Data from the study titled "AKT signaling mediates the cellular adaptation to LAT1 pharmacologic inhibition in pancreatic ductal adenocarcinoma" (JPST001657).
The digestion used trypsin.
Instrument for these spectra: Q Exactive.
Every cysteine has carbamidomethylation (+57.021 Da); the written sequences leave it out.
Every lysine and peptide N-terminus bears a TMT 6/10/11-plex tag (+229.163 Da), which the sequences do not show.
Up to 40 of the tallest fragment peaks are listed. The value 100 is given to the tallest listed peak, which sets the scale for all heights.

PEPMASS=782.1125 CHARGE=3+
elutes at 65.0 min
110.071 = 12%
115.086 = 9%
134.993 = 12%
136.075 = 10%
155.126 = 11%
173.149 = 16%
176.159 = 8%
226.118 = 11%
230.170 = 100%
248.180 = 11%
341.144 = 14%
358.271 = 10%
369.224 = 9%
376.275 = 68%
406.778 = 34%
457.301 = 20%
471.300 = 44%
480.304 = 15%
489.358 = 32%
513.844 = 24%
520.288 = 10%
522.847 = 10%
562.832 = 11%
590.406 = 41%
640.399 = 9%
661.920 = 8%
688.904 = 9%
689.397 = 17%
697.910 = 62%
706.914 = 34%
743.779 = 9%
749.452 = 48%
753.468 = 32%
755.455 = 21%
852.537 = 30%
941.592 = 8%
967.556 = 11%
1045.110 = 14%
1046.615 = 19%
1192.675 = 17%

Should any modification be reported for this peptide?
Yes, the peptide bears phosphorylation on S3.

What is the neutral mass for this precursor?
The expression (m/z − 1.00728) × 3 evaluates to 2343.316 Da.

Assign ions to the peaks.
136.075 imm. Y, 226.118 PQ internal, 230.170 cleaved tag, 341.144 PQD internal, 376.275 y1, 406.778 b3-H3PO4++, 471.300 b4-H3PO4++, 489.358 y2, 520.288 b4++, 590.406 y3, 640.399 b7-H3PO4++, 697.910 b8-H3PO4++, 749.452 precursor-H3PO4+++, 753.468 y4, 852.537 y5, 941.592 b4-H3PO4, 967.556 y6, 1192.675 y8

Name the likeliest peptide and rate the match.
1. RKS[Phospho]ELPQDVYTIK | firm

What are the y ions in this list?
y1, y2, y3, y4, y5, y6 and y8.

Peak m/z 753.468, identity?
The peak at m/z 753.468 belongs to y4, i.e. the last 4 residues (YTIK), charge 1+.

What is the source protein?
Serine/threonine-protein phosphatase 2A 56 kDa regulatory subunit delta isoform (PPP2R5D, Q14738), residues 571 to 583.